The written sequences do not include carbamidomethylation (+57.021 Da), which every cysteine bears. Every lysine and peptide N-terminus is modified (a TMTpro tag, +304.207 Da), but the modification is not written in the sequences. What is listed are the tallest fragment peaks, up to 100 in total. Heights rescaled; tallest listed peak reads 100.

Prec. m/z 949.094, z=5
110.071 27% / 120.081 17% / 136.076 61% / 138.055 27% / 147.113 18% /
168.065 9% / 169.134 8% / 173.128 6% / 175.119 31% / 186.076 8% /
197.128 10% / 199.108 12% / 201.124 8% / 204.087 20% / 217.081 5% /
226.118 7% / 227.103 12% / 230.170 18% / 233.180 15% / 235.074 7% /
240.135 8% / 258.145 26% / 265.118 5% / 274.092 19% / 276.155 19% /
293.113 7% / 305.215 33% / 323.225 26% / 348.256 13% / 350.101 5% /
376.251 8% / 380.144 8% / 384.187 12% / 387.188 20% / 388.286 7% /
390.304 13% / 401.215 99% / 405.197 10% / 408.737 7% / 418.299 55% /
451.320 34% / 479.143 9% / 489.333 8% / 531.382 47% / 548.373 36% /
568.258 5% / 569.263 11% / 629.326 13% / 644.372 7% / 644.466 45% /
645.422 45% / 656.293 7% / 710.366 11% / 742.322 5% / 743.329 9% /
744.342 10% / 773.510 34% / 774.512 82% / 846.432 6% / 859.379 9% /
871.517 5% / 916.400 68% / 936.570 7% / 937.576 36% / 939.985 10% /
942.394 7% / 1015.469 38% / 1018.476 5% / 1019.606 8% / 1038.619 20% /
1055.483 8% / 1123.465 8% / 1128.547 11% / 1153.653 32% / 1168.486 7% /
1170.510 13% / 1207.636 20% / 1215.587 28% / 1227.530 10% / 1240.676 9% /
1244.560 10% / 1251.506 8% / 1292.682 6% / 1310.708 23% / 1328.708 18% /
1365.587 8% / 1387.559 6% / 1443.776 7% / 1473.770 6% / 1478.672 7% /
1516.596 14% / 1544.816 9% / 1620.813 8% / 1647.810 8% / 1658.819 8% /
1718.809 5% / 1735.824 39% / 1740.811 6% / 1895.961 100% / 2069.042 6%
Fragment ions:
- 110.071: Imm-H
- 120.081: Imm-F
- 305.215: intact tag
- 348.256: a1
- 376.251: b1
- 451.320: y1
- 548.373: y2
- 645.422: y3
- 710.366: b11²⁺
- 871.517: y5
- 1207.636: b9
- 1647.810: b13
Putative peptide: APSHQGPVEPDPMLSFTPVTLQSRPEPSSGDGAPVPEPPK
Confidence in the match: about even, 60%

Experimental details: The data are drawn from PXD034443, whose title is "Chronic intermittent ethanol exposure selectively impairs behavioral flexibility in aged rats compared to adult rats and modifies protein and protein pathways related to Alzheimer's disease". Taxon: Rattus norvegicus. Conditions of this sample: material: hippocampus; time: young adult (8 weeks old at start); tmt mix: ethanol gavage and water gavage rats; fraction: 22. The proteins underwent trypsin digestion. The mass spectrometer was Q Exactive HF.